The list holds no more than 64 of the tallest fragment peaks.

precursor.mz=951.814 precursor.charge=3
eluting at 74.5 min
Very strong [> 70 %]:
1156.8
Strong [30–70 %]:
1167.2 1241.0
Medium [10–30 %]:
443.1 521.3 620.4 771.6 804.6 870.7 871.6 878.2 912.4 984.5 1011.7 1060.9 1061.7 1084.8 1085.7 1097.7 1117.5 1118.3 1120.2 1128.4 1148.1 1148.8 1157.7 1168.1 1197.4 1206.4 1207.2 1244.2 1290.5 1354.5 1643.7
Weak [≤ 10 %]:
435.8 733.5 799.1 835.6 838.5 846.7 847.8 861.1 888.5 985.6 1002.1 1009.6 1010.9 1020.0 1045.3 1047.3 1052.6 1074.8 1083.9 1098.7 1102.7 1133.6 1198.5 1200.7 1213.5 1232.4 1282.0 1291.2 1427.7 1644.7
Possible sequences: {"C(+39.99)VAEVGSFEHNLTTDLLNHLVFVQK": 0.70}
Neutral mass: 2852.420 Da
Marked peaks: y_4 (521.3), y_5 (620.4), y_6 (733.5), y_7++ (435.8), y_8 (984.5), y_9 (1097.7), y_15++ (878.2), y_17++ (1010.9), y_18++ (1084.8), y_19++ (1128.4), y_20++ (1156.8), y_20+++ (771.6), y_21++ (1206.4), y_21+++ (804.6), y_22+++ (847.8), b_4 (443.1), b_11 (1213.5), b_13 (1427.7), b_15 (1643.7), b_19++ (1060.9), b_20++ (1117.5), b_21++ (1167.2), b_22++ (1241.0), b_23++ (1290.5), b_24++ (1354.5), y_17-H2O++ (1002.1), y_21-H2O++ (1197.4), y_7 or b_16-NH3++ (870.7), y_8 isotope (985.6), y_9 isotope (1098.7), b_15 isotope (1644.7)

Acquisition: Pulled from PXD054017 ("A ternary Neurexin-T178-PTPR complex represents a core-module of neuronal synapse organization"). Species listed for the study: Mus musculus and Rattus norvegicus. Experimental condition: material: brain membrane fraction; genotype: NRX3 knockout; treatment: affinity purification with anti-NRX3; method: Orbitrap Elite, CID top10. For digestion, trypsin was used. The experiment used CID for fragmentation. MS2 resolution: low (0.5 m/z tolerance).